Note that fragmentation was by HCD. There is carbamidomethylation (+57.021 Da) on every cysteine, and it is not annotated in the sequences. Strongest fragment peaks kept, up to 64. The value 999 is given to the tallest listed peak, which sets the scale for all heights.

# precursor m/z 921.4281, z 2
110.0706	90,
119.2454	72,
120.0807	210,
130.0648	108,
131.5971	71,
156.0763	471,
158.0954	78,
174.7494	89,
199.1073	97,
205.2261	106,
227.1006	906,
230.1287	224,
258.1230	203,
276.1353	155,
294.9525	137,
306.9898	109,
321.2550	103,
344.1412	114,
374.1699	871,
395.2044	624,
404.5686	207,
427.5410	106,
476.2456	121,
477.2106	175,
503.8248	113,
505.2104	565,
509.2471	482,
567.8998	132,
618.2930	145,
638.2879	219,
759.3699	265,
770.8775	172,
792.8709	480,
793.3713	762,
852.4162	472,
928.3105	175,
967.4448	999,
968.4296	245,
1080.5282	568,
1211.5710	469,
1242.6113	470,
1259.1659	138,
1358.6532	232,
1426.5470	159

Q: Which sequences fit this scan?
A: WAPEFMIDTLENPAAH (prob. 99%)

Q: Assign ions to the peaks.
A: 156.0763: y_1; 395.2044: y_4; 509.2471: y_5; 638.2879: y_6; 852.4162: y_8; 967.4448: y_9; 1080.5282: y_10; 1211.5710: y_11; 792.8709: y_14 2+; 258.1230: b_2; 230.1287: a_2; 199.1073: int PE-CO; 227.1006: int PE; 374.1699: int PEF; 505.2104: int PEFM; 618.2930: int PEFMI; 110.0706: immonium H; 120.0807: immonium F; 793.3713: y_14 2+ 13C

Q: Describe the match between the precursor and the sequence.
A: Calculated m/z: 921.4300; error: -2.0 ppm.

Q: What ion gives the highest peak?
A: Peak m/z 967.4448 -> y_9: the last 9 residues (DTLENPAAH), charge 1+.